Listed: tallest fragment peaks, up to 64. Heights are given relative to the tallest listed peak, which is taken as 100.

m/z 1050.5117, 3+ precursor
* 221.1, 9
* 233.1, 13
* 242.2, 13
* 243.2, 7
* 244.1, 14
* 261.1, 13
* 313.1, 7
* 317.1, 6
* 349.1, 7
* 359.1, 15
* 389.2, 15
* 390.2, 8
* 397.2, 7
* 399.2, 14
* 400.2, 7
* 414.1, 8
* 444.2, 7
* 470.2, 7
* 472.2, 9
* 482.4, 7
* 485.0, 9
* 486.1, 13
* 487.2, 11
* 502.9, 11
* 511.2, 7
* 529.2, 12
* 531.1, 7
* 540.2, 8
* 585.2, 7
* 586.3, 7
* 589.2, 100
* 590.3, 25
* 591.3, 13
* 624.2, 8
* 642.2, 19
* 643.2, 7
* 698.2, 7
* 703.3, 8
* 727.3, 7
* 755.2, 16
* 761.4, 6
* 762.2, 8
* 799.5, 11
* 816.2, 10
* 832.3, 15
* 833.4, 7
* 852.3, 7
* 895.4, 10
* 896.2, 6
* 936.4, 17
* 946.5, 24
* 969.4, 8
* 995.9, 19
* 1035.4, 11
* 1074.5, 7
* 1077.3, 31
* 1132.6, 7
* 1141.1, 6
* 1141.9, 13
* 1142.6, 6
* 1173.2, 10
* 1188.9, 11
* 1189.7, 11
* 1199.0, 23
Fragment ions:
589.2 y5
761.4 y7 +GD
832.3 y8 +A
969.4 y9 +H
1173.2 y11 +GF
816.2 y15^2+
895.4 y17^2+ +SA
995.9 y19^2+ +VT
1077.3 y20^2+ +Y
1141.9 y21^2+ +E
399.2 b4
642.2 b6 +QD
755.2 b7 +I
624.2 b6-18
1142.6 b10-18
590.3 y5 isotope
643.2 b6 isotope
833.4 y8 isotope
Peptide candidates:
  IGLDQDILEYVTSANIAC[Carbamidomethyl]GFHAGDPSVMR: near certain, 99%
Mass error: +5.6 ppm
Intensity explained: 42%
Backbone bonds with an ion: 13 of 28
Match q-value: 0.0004
Protein match: 5-oxoprolinase subunit A (pxpA, P42963)
Organism: Bacillus subtilis
Precursor neutral mass: 3148.513 Da

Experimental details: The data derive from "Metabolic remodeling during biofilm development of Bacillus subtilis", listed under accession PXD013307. Organism(s): Bacillus subtilis subsp. subtilis NCIB 3610 = ATCC 6051 = DSM 10. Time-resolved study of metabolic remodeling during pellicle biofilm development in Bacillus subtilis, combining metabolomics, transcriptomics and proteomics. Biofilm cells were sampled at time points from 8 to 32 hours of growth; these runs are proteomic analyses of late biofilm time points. The sample: strain: NCIB 3610; material: pellicle biofilm cells; time: 32 h. The proteins underwent trypsin digestion. Method used for fragmentation: HCD. Fragments were measured at unit resolution, so match them within 0.5 m/z.